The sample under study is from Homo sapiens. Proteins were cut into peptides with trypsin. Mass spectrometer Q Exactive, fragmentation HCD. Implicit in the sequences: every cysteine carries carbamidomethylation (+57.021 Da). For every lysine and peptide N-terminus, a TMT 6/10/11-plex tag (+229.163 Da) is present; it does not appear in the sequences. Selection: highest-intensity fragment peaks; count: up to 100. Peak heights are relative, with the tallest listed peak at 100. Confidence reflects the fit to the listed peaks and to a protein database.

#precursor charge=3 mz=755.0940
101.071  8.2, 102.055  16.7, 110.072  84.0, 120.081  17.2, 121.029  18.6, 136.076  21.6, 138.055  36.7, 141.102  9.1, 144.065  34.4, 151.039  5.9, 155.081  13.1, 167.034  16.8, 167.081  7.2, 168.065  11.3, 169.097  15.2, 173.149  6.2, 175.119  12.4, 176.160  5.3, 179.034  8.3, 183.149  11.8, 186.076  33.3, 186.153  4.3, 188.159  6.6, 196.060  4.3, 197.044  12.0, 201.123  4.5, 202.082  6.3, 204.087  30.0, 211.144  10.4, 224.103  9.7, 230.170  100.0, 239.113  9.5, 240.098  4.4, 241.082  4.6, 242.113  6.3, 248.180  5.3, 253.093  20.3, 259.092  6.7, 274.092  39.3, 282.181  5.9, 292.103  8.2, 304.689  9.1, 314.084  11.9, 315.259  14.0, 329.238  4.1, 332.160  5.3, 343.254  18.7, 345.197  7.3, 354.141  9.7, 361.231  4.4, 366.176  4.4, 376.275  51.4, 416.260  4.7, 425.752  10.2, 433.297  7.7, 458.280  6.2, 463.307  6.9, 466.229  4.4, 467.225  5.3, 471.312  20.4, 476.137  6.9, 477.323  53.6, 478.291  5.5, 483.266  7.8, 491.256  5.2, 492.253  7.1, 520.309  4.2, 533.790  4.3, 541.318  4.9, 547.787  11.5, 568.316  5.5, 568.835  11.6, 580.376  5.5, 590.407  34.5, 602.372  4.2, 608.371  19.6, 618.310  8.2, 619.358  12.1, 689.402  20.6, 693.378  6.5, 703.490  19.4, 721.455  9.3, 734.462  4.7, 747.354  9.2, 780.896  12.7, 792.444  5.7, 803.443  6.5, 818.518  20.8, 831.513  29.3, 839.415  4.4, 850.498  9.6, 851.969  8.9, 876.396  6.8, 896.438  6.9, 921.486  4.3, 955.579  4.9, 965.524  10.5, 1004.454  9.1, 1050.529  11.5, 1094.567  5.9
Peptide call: LQHLEN[Deamidated]ELTHDIITK
Estimated confidence: confident, 99%
Other candidates: none found
Modified residues: deamidation on N6 | Monoisotopic mass: 2262.2625 Da | Explained intensity: 44% | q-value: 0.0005 | From protein: Alpha-1-antitrypsin (SERPINA1, P01009) | Position in protein: 284-298 | Observed mass: 2262.260 Da | Residues the ladder does not order: L8-T9
Peak assignments: 101.071 -> Imm-Q | 102.055 -> Imm-E | 110.072 -> Imm-H | 230.170 -> cleaved tag | 304.689 -> b3(2+) | 315.259 -> a1 | 343.254 -> b1 | 354.141 -> int THD | 361.231 -> b4(2+) | 366.176 -> int HDI | 376.275 -> y1 | 425.752 -> b5(2+) | 467.225 -> int LTHD | 471.312 -> b2 | 477.323 -> y2 | 478.291 -> y6(2+) | 483.266 -> b6(2+) | 547.787 -> b7(2+) | 580.376 -> a3 | 590.407 -> y3 | 608.371 -> b3 | 703.490 -> y4 | 721.455 -> b4 | 780.896 -> b11(2+) | 818.518 -> y5 | 850.498 -> b5 | 955.579 -> y6 | 965.524 -> b6 | 1094.567 -> b7